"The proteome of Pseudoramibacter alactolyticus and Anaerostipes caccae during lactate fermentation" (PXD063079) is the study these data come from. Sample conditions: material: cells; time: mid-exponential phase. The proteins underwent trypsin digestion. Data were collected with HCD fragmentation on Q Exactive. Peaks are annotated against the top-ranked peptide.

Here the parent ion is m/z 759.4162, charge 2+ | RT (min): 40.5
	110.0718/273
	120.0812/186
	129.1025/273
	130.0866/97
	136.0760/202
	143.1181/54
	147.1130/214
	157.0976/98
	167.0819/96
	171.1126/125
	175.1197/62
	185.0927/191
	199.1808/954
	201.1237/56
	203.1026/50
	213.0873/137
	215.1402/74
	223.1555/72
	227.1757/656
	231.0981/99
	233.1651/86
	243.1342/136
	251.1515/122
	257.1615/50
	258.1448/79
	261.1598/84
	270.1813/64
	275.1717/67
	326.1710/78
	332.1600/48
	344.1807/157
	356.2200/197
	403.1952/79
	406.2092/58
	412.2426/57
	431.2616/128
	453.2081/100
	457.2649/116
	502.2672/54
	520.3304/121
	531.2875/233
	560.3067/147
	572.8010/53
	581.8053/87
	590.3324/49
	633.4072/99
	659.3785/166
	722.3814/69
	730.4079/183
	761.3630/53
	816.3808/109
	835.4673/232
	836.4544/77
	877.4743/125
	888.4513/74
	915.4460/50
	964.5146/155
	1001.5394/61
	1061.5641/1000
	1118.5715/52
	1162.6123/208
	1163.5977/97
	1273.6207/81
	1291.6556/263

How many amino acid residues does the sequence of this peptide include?
14 amino acid residues.

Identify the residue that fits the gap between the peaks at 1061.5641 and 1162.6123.
The residue mass of threonine (T) is 101.0477, which matches the gap of 101.0482.

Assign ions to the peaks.
| m/z | ion |
|---|---|
| 147.1130 | y1 |
| 431.2616 | y4 |
| 560.3067 | y5 |
| 659.3785 | y6 |
| 730.4079 | y7 |
| 877.4743 | y8 |
| 964.5146 | y9 |
| 1061.5641 | y10 |
| 531.2875 | y10 2+ |
| 1162.6123 | y11 |
| 581.8053 | y11 2+ |
| 1291.6556 | y12 |
| 227.1757 | b2 |
| 356.2200 | b3 |
| 457.2649 | b4 |
| 129.1025 | y1-H2O |
| 130.0866 | y1-NH3 |
| 572.8010 | y11-H2O 2+ |
| 1273.6207 | y12-H2O |
| 199.1808 | a2 |
| 143.1181 | internal AV-CO |
| 157.0976 | internal PS-CO |
| 167.0819 | internal PS-H2O |
| 171.1126 | internal AV |
| 185.0927 | internal PS |
| 203.1026 | internal ET-CO |
| 213.0873 | internal ET-H2O |
| 215.1402 | internal LE-CO |
| 231.0981 | internal ET |
| 243.1342 | internal LE |
| 326.1710 | internal LET-H2O |
| 332.1600 | internal PSF |
| 344.1807 | internal LET |
| 403.1952 | internal PSFA |
| 502.2672 | internal PSFAV |
| 120.0812 | immonium F |

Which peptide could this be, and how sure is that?
1. ILETPSFAVENAVK	99%

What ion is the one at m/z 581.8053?
That peak, m/z 581.8053, is y11 2+: the last 11 residues (TPSFAVENAVK), charge 2+.

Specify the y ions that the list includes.
y1, y4, y5, y6, y7, y8, y9, y10, y11 and y12.